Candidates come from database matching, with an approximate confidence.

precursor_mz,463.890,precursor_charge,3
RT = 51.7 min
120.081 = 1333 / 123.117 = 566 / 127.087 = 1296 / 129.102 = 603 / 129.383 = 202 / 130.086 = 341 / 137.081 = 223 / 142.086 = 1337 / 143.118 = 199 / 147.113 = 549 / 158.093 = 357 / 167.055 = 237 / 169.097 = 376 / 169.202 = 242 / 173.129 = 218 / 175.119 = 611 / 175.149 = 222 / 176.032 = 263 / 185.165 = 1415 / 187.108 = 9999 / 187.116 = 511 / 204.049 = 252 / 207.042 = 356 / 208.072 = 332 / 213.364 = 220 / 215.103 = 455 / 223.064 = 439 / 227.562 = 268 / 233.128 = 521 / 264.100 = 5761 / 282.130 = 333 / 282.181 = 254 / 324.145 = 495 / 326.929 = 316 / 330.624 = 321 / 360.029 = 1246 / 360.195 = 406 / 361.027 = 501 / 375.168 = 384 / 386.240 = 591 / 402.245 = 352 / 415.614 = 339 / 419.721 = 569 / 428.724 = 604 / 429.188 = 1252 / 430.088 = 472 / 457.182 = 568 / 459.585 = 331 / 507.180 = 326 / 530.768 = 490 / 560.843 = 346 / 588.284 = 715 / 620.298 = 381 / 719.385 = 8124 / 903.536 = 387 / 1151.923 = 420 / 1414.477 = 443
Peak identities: 175.119 is y1 +R, 719.385 is y6, 360.195 is y6++, 428.724 is y7++ +H, 530.768 is y9++ +GF, 588.284 is y10++ +D, 215.103 is b2 +DV, 158.093 is y1-NH3, 187.108 is a2, 375.168 is PYN internal, 457.182 is DGFH internal, 120.081 is imm F
Proposed peptide: DVDGFHPYNLGR - fairly confident, 90%
Source protein: Bifunctional protein FolD (folD, A0A2K8UF90)
Organism: Candidatus Thiodictyon

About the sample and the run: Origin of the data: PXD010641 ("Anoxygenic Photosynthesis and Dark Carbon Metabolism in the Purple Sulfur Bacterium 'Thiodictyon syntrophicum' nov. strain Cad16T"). The sample originates from Candidatus Thiodictyon syntrophicum str. Cad16. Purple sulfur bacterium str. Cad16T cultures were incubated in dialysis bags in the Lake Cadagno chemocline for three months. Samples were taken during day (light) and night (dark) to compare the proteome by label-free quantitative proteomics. Recorded for this sample: strain: Cad16T; genome: GCA_002813775.1; material: cells from in situ dialysis bag culture; medium: autotrophic Pfennig's medium II; setting: Lake Cadagno chemocline, in situ. enzyme=trypsin. Mass spectrometer: Q Exactive. Fragmentation method: HCD.